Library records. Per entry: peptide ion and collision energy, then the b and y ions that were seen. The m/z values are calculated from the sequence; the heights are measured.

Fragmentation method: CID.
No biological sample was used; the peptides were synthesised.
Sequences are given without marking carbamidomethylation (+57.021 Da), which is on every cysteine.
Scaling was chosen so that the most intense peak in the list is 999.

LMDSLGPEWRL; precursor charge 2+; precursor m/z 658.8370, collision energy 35
245.132 10 b_2
288.203 100 y_2
447.191 120 b_4
474.282 140 y_3
536.775 50 y_9 2+
560.275 380 b_5
593.290 490 b_10 2+
602.295 20 y_10 2+
603.325 20 y_4
617.296 240 b_6
700.378 440 y_5
757.399 999 y_6
843.392 60 b_8
870.483 110 y_7
1029.471 70 b_9
1072.542 10 y_9

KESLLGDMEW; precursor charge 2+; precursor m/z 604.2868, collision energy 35
205.097 363 y_1
258.145 50 b_2
314.687 101 b_6 2+
334.140 91 y_2
345.177 20 b_3
437.721 10 b_8 2+
458.261 172 b_4
465.180 111 y_3
502.242 353 b_9 2+
571.345 616 b_5
580.207 61 y_4
628.366 61 b_6
637.229 313 y_5
743.393 192 b_7
750.313 182 y_6
863.397 30 y_7
874.434 272 b_8
950.429 323 y_8
1003.477 999 b_9

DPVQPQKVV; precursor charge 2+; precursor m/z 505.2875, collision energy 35
213.087 30 b_2
217.155 70 y_2
312.155 180 b_3
345.250 50 y_3
397.214 240 b_7 2+
399.248 30 y_7 2+
440.214 360 b_4
446.748 999 b_8 2+
447.774 370 y_8 2+
473.308 20 y_4
570.361 539 y_5
665.325 110 b_6
698.420 110 y_6
793.420 230 b_7
797.488 20 y_7
892.489 190 b_8

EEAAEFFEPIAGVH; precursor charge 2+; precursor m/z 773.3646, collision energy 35
259.092 30 b_2
312.167 220 y_3
330.130 60 b_3
383.204 240 y_4
401.167 50 b_4
496.288 20 y_5
530.209 140 b_5
573.285 30 y_10 2+
593.341 959 y_6
608.803 20 y_11 2+
644.322 60 y_12 2+
677.278 240 b_6
708.843 40 y_13 2+
722.383 559 y_7
824.346 230 b_7
869.452 909 y_8
953.389 350 b_8
1016.520 999 y_9
1145.563 360 y_10
1163.526 40 b_10
1216.600 110 y_11
1234.563 60 b_11
1287.637 80 y_12
1291.584 10 b_12
1390.652 50 b_13

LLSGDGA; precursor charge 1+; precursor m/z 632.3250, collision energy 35
227.175 70 b_2
262.103 20 y_3
314.207 90 b_3
319.125 60 y_4
371.229 40 b_4
406.157 999 y_5
486.256 749 b_5
519.241 90 y_6
543.277 260 b_6

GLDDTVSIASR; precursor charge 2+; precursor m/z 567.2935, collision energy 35
171.113 37 b_2
175.119 12 y_1
262.151 237 y_2
286.140 75 b_3
333.188 487 y_3
401.167 100 b_4
446.272 287 y_4
482.241 250 y_9 2+
502.214 325 b_5
533.304 999 y_5
538.783 62 y_10 2+
601.283 437 b_6
632.373 362 y_6
688.315 150 b_7
733.420 137 y_7
801.399 187 b_8
848.447 150 y_8
872.436 175 b_9
959.468 62 b_10
963.474 325 y_9

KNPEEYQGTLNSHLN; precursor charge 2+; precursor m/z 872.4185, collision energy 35
383.204 40 y_3
469.241 30 b_4
470.236 70 y_4
580.783 10 b_10 2+
584.279 80 y_5
598.283 80 b_5
681.320 30 b_12 2+
697.363 120 y_6
749.850 430 b_13 2+
751.350 240 y_13 2+
761.346 120 b_6
798.410 100 y_7
806.392 999 b_14 2+
808.371 300 y_14 2+
855.432 579 y_8
889.405 100 b_7
946.427 40 b_8
983.490 70 y_9
1047.474 80 b_9
1146.554 250 y_10
1160.558 120 b_10
1274.601 90 b_11
1275.596 120 y_11
1361.633 90 b_12
1498.692 20 b_13
1501.692 410 y_13
1615.735 30 y_14

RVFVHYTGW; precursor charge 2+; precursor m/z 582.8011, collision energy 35
205.097 170 y_1
256.177 20 b_2
262.119 200 y_2
320.190 420 b_5 2+
363.166 160 y_3
401.722 400 b_6 2+
403.245 80 b_3
452.245 939 b_7 2+
480.756 999 b_8 2+
502.314 579 b_4
526.230 270 y_4
639.373 949 b_5
663.289 290 y_5
762.357 50 y_6
802.436 629 b_6
903.484 120 b_7
909.425 20 y_7
960.505 70 b_8
1008.494 20 y_8

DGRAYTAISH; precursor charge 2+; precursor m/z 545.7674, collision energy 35
156.077 70 y_1
243.109 370 y_2
329.157 40 b_3
346.174 10 y_6 2+
356.193 70 y_3
368.175 30 b_7 2+
381.693 10 y_7 2+
400.194 40 b_4
424.717 10 b_8 2+
427.230 50 y_4
459.743 80 y_8 2+
468.233 130 b_9 2+
488.254 669 y_9 2+
528.278 829 y_5
563.257 50 b_5
664.305 60 b_6
691.341 30 y_6
735.342 160 b_7
762.378 50 y_7
848.426 999 b_8
918.479 50 y_8
935.458 819 b_9

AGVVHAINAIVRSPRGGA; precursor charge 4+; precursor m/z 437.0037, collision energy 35
228.134 10 b_3
267.156 10 y_8 3+
304.851 70 y_9 3+
324.695 30 b_7 2+
328.530 20 y_10 3+
350.696 120 y_7 2+
366.544 70 y_11 3+
381.716 70 b_8 2+
400.230 999 y_8 2+
404.239 20 y_12 3+
417.235 160 b_9 2+
427.918 70 y_13 3+
430.254 10 b_13 3+
456.772 260 y_9 2+
457.252 130 y_5
462.605 10 b_14 3+
464.262 20 b_5
473.777 190 b_10 2+
492.291 360 y_10 2+
506.627 430 y_15 3+
523.311 30 b_11 2+
535.299 40 b_6
539.650 410 y_16 3+
544.284 20 y_6
549.312 410 y_11 2+
552.653 50 b_17 3+
558.657 460 y_17 3+
605.854 30 y_12 2+
641.373 30 y_13 2+
648.383 50 b_7
762.426 20 b_8
833.463 80 b_9

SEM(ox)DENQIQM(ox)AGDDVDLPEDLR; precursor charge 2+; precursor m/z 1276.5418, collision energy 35
403.230 30 y_3
479.144 20 b_4
608.187 10 b_5
629.325 999 y_5
657.812 10 y_12 2+
722.230 20 b_6
742.409 410 y_6
850.288 90 b_7
851.901 30 y_15 2+
857.436 370 y_7
956.505 180 y_8
963.372 120 b_8
972.952 30 y_17 2+
1037.473 10 y_18 2+
1071.532 240 y_9
1091.431 120 b_9
1094.987 30 y_19 2+
1168.505 90 y_20 2+
1186.559 110 y_10
1233.026 110 y_21 2+
1238.466 140 b_10
1243.580 549 y_11
1309.504 100 b_11
1314.617 370 y_12
1366.525 30 b_12
1461.653 330 y_13
1481.552 130 b_13
1589.711 320 y_14
1596.579 120 b_14
1695.647 180 b_15
1702.795 140 y_15
1810.674 320 b_16
1830.854 60 y_16
1923.758 629 b_17
1944.897 70 y_17

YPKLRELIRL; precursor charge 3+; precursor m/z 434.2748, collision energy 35
132.102 20 y_1
261.123 60 b_2
322.211 20 y_5 2+
329.705 20 b_5 2+
389.218 20 b_3
394.227 10 b_6 2+
400.261 150 y_6 2+
401.287 80 y_3
456.803 130 y_7 2+
514.371 20 y_4
520.851 500 y_8 2+
569.377 999 y_9 2+
585.361 20 b_9 2+
643.414 20 y_5
658.404 20 b_5